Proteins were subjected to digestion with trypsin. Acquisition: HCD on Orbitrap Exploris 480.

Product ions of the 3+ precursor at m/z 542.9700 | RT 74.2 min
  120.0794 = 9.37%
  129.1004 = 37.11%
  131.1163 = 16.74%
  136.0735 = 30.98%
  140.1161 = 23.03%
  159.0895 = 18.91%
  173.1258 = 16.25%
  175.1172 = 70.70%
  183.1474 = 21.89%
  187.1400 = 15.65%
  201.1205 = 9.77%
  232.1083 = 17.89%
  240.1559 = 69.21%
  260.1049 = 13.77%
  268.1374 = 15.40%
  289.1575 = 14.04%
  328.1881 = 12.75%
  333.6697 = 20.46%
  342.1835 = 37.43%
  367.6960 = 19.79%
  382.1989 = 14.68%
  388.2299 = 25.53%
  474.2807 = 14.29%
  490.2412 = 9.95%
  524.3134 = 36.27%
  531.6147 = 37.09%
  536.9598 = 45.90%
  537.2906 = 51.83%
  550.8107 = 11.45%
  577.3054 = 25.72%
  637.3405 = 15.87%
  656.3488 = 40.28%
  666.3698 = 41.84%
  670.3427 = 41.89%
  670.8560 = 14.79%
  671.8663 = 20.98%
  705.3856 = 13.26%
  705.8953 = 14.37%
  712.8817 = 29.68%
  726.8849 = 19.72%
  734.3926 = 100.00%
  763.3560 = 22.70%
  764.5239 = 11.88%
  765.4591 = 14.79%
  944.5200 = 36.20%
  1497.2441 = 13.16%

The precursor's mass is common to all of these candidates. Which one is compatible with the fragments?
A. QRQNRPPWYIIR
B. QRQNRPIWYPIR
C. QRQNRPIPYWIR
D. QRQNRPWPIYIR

C, sequence QRQNRPIPYWIR. How many b and y ions match? 6 for A, 8 for B, 11 for C and 6 for D.

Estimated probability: 99%
Identified fragments: 136.0735 (imm. Y), 159.0895 (imm. W), 175.1172 (y1), 268.1374 (b2-NH3), 333.6697 (b5-NH3(2+)), 342.1835 (b5(2+)), 367.6960 (y5(2+)), 382.1989 (b6-NH3(2+)), 474.2807 (y3), 536.9598 (p-H2O(3+)), 537.2906 (p-NH3(3+)), 550.8107 (y8(2+)), 577.3054 (b9(2+)), 637.3405 (y4), 670.3427 (b10(2+)), 671.8663 (y10(2+)), 726.8849 (b11(2+)), 734.3926 (y5), 944.5200 (y7)